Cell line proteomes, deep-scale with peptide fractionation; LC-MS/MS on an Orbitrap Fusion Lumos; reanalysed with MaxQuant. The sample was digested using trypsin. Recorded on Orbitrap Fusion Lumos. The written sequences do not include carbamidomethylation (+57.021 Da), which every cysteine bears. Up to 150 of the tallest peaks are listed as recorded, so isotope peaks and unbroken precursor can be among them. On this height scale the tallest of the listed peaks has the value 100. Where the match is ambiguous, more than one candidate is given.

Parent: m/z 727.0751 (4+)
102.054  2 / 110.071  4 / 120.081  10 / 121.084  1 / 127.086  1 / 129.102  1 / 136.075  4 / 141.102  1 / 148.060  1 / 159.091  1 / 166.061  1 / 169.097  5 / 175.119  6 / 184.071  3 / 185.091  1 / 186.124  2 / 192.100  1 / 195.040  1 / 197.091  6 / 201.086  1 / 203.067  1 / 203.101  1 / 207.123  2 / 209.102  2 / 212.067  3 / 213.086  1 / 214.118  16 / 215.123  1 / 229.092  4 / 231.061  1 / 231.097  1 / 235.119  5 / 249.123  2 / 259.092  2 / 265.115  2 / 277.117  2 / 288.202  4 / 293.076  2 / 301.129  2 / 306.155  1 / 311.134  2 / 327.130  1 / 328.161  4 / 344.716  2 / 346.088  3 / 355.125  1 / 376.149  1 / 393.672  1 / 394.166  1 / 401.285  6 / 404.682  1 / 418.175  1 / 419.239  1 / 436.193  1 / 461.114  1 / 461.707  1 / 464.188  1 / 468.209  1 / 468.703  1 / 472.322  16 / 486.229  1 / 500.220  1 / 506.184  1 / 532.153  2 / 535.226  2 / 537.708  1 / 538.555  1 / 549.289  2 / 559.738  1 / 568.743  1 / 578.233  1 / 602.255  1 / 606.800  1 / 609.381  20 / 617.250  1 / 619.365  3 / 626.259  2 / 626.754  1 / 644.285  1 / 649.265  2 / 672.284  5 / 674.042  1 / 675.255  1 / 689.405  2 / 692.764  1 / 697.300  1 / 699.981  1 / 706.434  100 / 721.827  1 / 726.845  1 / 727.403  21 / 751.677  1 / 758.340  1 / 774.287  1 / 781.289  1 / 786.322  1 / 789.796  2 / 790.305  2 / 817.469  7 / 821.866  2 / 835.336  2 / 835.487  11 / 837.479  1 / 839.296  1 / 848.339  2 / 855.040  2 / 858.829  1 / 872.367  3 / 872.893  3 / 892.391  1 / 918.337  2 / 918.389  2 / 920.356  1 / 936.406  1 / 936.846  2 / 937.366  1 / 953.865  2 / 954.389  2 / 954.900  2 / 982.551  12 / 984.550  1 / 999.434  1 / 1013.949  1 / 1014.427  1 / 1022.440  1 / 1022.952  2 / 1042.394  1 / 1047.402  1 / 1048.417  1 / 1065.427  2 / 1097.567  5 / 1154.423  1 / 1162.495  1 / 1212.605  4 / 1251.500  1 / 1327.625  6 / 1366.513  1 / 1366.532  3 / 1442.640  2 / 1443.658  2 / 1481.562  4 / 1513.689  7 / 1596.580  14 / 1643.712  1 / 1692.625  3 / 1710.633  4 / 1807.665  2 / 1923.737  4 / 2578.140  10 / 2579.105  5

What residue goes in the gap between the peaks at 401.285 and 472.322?
The step is 71.037; alanine (A) has residue mass 71.037 and matches it.

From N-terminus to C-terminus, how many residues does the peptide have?
Residue count: 25.

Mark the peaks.
y1 +R = 175.119, y2 +I = 288.202, y3 +I = 401.285, y4 +A = 472.322, y5 +H = 609.381, y6 +P = 706.434, y7 +E = 835.487, y8 +F = 982.551, y9 +D = 1097.567, y9^2 = 549.289, y10 +D = 1212.605, y10^2 = 606.800, y11 +D = 1327.625, y12 +D = 1442.640, y12^2 = 721.827, y13 +A = 1513.689, y14^2 +E = 821.866, y22 = 2578.140, b2 +VN = 214.118, b3 +N = 328.161, b9 = 999.434, b9^2 = 500.220, b10 +Y = 1162.495, b17 = 1923.737, y6-17 = 689.405, y7-18 = 817.469, y17-17^2 = 1013.949, b2-17 = 197.091, b3-17 = 311.134, b17-17^2 = 953.865, a2 = 186.124, int(PD-28) = 185.091, int(EA) = 201.086, int(DD-28) = 203.067, int(TE-28) = 203.101, int(PH-28) = 207.123, int(HA) = 209.102, int(PD) = 213.086, int(NN) = 229.092, int(DD) = 231.061, int(TE) = 231.097, int(PH) = 235.119, int(FE-28) = 249.123, int(FE) = 277.117, int(HY) = 301.129, int(PHA) = 306.155, int(NPD) = 327.130, int(DDD) = 346.088, int(PHAI) = 419.239, int(DDDD) = 461.114, int(PDNH) = 464.188, int(PDNHA) = 535.226, int(PDNHAH) = 672.284, immonium E = 102.054, immonium H = 110.071, immonium F = 120.081, immonium Y = 136.075, immonium F isotope = 121.084, b2 isotope = 215.123

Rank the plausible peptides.
VNNPDNHAHYTEADDDDFEPHAIIR
Reliability: 0.99
Could also be: n/a

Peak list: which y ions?
y1, y2, y3, y4, y5, y6, y7, y8, y9, y10, y11, y12, y13, y14 and y22.

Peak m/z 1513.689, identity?
Ion: y13. m/z: 1513.689. Corresponds to the last 13 residues (ADDDDFEPHAIIR), charge 1+.

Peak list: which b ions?
b2, b3, b9, b10 and b17.